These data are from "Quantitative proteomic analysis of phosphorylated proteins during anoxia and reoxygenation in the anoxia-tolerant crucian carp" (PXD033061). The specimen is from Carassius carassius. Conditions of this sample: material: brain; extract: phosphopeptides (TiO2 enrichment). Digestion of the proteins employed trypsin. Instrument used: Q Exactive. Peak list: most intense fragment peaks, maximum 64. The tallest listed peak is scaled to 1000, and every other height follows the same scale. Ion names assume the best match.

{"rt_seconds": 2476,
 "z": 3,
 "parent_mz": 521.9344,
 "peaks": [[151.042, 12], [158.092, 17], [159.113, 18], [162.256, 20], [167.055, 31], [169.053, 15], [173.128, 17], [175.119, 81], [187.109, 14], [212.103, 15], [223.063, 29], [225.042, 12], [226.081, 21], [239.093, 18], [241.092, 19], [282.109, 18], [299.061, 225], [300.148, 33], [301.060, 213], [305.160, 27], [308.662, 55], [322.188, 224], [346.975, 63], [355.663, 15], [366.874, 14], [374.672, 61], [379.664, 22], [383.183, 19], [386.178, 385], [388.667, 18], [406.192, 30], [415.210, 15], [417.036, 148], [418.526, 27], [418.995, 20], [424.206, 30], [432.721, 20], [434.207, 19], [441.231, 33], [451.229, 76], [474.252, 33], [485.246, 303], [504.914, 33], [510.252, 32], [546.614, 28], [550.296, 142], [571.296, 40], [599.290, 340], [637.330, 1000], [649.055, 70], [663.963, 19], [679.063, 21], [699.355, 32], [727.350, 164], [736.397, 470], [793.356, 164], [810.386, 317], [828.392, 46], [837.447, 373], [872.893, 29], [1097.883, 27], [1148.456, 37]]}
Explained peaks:
158.092  y1-NH3+
159.113  internal VS-CO
175.119  y1+
187.109  internal VS
300.148  b6++
305.160  y2-NH3+
322.188  y2+
355.663  b7-NH3++
386.178  b4+
406.192  b8-NH3++
434.207  y3-NH3+
451.229  y3+
474.252  y8-H2O++
485.246  b5+
550.296  y4+
571.296  a6+
599.290  b6+
637.330  y5+
699.355  a7+
727.350  b7+
736.397  y6+
810.386  b8-H2O+
828.392  b8+
837.447  y7+
Candidate: RGGDVNQTVSVEFR
Chance of being right: 0.99
Theoretical neutral mass: 1562.7801 Da; Precursor error: +0.8 ppm; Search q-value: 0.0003; Source protein: Sodium/calcium exchanger 1-like isoform X1 (LOC113113701, A0A6P6QQW8); Residues whose order the peaks leave open: R1-D4